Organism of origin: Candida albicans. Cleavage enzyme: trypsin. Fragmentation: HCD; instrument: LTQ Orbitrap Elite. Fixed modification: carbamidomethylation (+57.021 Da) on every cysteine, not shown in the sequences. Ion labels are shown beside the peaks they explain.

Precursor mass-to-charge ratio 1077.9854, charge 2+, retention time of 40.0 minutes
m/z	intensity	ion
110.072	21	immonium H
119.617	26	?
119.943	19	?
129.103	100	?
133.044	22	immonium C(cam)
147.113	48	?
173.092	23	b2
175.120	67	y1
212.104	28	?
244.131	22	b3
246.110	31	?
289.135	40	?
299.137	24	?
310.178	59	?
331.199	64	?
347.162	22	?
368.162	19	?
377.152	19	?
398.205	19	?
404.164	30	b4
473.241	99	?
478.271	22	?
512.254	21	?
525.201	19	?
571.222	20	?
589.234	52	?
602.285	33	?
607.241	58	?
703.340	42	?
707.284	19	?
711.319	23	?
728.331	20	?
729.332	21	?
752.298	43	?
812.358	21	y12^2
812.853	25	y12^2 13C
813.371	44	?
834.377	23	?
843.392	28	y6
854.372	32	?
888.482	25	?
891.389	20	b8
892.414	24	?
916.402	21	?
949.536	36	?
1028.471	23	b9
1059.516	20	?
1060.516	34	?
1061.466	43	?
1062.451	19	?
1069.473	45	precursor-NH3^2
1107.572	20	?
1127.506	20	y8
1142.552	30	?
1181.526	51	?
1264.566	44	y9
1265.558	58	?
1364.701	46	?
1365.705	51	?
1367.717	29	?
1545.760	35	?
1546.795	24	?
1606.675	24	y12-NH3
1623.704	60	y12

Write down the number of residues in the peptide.
It has 17 residues.

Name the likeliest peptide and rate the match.
TAACKPFDHHFHECIER, 0.99

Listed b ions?
b2, b3, b4, b8 and b9.

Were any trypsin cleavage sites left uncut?
No missed cleavages.